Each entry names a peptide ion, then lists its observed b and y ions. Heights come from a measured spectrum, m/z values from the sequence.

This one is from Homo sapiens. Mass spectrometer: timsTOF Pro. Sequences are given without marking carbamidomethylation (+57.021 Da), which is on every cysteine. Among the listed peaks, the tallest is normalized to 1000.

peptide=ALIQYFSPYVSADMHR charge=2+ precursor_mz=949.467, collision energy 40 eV
```
426.271   697 "b(4)"
443.218   710 "y(3)"
558.245   228 "y(4)"
589.334   1000 "b(5)"
716.314   421 "y(6)"
736.403   572 "b(6)"
823.435   538 "b(7)"
1075.499   241 "y(9)"
1162.531   303 "y(10)"
```

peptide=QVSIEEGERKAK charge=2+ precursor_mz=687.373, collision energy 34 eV
```
228.134   1000 "b(2)"
315.166   903 "b(3)"
428.250   80 "b(4)"
557.293   920 "b(5)"
817.453   195 "y(7)"
946.495   690 "y(8)"
1146.611   876 "y(10)"
1156.596   487 "b(10)"
```

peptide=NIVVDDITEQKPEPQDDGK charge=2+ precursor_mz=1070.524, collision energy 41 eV
```
434.188   1000 "y(4)"
659.299   449 "y(6)"
769.409   500 "b(7)"
885.395   1000 "y(8)"
1013.490   510 "y(9)"
1141.548   490 "y(10)"
1481.748   102 "b(13)"
```

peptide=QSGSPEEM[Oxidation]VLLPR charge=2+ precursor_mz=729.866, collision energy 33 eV
```
498.340   1000 "y(4)"
597.408   673 "y(5)"
715.289   635 "b(7)"
873.486   260 "y(7)"
1099.582   539 "y(9)"
```